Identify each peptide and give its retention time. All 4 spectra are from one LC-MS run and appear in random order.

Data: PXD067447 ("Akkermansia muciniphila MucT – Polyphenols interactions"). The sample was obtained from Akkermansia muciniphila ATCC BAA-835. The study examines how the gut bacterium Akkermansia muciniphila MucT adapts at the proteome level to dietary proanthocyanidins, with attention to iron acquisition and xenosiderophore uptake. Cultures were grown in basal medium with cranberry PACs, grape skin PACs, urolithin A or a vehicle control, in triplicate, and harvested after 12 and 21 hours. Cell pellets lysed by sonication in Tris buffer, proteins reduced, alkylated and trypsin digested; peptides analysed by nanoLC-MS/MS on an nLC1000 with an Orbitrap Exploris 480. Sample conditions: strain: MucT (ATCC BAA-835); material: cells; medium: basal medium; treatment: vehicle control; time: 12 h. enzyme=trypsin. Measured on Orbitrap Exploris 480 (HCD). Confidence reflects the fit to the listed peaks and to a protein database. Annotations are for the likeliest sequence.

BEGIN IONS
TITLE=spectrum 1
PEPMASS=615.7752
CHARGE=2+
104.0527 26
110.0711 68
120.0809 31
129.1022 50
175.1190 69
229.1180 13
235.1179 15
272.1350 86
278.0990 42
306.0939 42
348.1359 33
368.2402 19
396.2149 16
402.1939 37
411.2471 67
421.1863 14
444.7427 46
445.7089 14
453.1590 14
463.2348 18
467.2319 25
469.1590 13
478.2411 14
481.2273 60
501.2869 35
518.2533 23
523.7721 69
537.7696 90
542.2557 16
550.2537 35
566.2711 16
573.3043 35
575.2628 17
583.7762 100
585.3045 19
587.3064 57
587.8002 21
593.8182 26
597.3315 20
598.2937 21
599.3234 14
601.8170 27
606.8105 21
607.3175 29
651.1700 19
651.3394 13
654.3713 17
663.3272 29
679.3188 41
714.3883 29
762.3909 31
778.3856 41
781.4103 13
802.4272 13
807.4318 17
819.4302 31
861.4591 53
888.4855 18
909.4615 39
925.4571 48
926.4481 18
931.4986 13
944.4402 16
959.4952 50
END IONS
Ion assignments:
ion	m/z
y1	175.1190
y5	679.3188
y6	778.3856
y7	925.4571
y7^2+	463.2348
y8^2+	550.2537
b2	306.0939
b3	453.1590
y2-H2O	272.1350
y6-CH4SO	714.3883
y7-CH4SO	861.4591
y8-CH4SO^2+	518.2533
a2	278.0990
parent-CH4SO^2+	583.7762
imm. M	104.0527
imm. F	120.0809
Putative IDs: {"MC(pam)FVNKM(ox)DR": "90%"}
Recorded at 13.2 min

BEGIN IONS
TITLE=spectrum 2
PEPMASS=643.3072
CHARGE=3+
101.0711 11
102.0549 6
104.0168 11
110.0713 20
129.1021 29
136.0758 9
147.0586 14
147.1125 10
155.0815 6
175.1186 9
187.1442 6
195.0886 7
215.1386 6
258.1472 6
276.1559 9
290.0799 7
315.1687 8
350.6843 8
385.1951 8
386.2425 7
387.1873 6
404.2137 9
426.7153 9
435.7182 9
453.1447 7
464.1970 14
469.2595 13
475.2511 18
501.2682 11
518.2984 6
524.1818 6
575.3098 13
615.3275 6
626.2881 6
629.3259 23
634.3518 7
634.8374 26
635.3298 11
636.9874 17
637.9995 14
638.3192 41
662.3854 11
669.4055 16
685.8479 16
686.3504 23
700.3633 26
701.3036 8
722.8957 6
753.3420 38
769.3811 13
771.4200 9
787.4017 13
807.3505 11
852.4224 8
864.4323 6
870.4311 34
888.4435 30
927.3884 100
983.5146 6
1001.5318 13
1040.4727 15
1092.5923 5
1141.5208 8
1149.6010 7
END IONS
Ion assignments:
ion	m/z
y1	147.1125
y2	276.1559
y3	404.2137
y4	475.2511
y5	638.3192
y6	753.3420
y7	927.3884
y7^2+	464.1970
y8	1040.4727
y9	1141.5208
b5	501.2682
b6	629.3259
b6^2+	315.1687
b7	700.3633
b7^2+	350.6843
b8	787.4017
b9	888.4435
b10	1001.5318
y1-H2O	129.1021
y2-H2O	258.1472
y3-NH3	387.1873
b8-H2O	769.3811
b8-H2O^2+	385.1951
b9-H2O	870.4311
b9-H2O^2+	435.7182
b10-H2O	983.5146
TI-CO internal	187.1442
TI internal	215.1386
C(pam)D internal	290.0799
C(pam)DY internal	453.1447
C(pam)DYA internal	524.1818
imm. Q	101.0711
imm. E	102.0549
imm. Y	136.0758
Putative IDs: {"KAATEQASTIC(pam)DYAQEK": "90%"}
Recorded at 17.9 min

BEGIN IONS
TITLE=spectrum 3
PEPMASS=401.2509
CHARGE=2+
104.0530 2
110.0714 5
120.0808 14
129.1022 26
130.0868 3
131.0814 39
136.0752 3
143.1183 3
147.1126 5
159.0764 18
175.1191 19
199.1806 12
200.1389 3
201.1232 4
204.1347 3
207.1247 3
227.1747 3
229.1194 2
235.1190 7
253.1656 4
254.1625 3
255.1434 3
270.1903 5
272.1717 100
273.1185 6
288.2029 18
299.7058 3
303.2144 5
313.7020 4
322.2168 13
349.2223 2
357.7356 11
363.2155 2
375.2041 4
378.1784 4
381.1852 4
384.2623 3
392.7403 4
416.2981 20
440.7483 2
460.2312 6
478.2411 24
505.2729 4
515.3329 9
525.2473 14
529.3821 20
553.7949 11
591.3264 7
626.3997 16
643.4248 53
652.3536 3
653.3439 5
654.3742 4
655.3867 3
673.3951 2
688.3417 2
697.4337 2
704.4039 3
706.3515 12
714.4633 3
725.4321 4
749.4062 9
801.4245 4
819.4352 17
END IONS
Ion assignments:
ion	m/z
y1	147.1126
y2	303.2144
y3	416.2981
y4	529.3821
y5	643.4248
y5^2+	322.2168
y6	714.4633
y6^2+	357.7356
b2	159.0764
b3	273.1185
b6	655.3867
y1-H2O	129.1022
y1-NH3	130.0868
y5-NH3	626.3997
y5-NH3^2+	313.7020
y6-NH3	697.4337
y6-NH3^2+	349.2223
a2	131.0814
parent-NH3^2+	392.7403
Putative IDs: {"SANLIRK": "99%"}
Recorded at 15.7 min

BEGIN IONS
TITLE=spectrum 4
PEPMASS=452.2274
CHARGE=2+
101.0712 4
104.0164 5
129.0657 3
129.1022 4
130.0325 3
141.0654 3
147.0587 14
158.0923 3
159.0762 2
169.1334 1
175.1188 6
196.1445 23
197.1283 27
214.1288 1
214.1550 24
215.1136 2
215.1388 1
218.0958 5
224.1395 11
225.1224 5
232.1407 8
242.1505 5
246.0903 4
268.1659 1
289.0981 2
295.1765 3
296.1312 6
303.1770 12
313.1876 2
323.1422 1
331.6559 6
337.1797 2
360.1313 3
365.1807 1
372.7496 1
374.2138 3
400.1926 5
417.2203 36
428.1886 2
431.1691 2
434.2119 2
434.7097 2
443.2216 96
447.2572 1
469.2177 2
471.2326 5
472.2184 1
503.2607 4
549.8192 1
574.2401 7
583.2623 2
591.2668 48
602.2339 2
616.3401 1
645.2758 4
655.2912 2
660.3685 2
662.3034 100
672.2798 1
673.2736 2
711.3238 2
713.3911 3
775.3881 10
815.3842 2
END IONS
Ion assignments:
ion	m/z
y1	175.1188
y2	232.1407
y3	303.1770
y4	417.2203
y5	591.2668
y6	662.3034
y6^2+	331.6559
y7	775.3881
b2	242.1505
b3	313.1876
y1-NH3	158.0923
y2-H2O	214.1288
y2-NH3	215.1136
y4-NH3	400.1926
y5-NH3	574.2401
y6-NH3	645.2758
y6-NH3^2+	323.1422
b2-H2O	224.1395
b2-NH3	225.1224
b3-H2O	295.1765
b4-H2O	469.2177
b5-H2O	583.2623
b6-NH3	655.2912
b7-H2O	711.3238
a1	101.0712
a2	214.1550
parent-H2O^2+	443.2216
AG internal	129.0657
AC(pam)-CO internal	218.0958
AC(pam) internal	246.0903
C(pam)N internal	289.0981
AC(pam)N internal	360.1313
AC(pam)NA internal	431.1691
Putative IDs: {"QLAC(pam)NAGR": "90%"}
Recorded at 8.3 min